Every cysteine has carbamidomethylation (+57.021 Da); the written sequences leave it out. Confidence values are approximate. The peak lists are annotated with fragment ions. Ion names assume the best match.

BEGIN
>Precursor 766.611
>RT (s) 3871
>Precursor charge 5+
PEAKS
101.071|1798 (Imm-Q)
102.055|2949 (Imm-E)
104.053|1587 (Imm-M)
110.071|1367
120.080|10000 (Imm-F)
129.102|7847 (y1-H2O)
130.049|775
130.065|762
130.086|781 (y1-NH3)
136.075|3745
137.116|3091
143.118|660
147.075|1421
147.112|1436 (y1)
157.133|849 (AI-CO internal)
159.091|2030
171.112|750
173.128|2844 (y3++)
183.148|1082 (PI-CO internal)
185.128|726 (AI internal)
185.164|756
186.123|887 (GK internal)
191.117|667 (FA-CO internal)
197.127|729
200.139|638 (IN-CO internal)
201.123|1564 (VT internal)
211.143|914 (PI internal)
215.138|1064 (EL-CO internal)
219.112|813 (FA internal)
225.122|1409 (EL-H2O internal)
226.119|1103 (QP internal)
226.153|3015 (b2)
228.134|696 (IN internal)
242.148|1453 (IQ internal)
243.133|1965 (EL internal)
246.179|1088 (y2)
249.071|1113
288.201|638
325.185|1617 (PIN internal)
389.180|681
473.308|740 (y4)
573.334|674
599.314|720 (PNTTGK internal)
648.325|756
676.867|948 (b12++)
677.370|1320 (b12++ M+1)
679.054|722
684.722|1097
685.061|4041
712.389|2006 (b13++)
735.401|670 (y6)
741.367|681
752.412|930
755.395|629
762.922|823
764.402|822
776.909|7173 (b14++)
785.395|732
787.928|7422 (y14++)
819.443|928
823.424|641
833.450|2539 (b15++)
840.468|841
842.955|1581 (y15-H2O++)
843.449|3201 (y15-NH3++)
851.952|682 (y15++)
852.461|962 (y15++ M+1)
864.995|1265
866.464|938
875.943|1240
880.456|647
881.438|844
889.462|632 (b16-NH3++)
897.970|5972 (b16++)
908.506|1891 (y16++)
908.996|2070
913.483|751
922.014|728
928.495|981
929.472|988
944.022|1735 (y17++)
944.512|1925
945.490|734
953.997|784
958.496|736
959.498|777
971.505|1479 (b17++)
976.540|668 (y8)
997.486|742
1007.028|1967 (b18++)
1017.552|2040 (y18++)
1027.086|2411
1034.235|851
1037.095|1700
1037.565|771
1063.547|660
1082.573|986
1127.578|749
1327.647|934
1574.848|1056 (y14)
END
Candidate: PKPINVRVTTMDAELEFAIQPNTTGKQLFDQVVK with an M+1 precursor - highly likely
Formula: C171H279N45O52S; Monoisotopic mass: 3827.0291 Da; Matched intensity: 63%; Cleavages seen: 16 of 33; Residues whose order the peaks leave open: P1-K2, P3-D12, P21-K26, Q27-L28, F29-D30

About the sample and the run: Derived from Homo sapiens. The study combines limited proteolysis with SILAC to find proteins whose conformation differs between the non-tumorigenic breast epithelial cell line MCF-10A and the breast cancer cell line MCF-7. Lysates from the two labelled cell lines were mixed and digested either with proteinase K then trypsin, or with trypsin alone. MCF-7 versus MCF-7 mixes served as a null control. The sample: material: cell lysate; method: SILAC, Q Exactive; silac pair: MCF-10A vs MCF-7. Digested with trypsin. Fragmentation: HCD.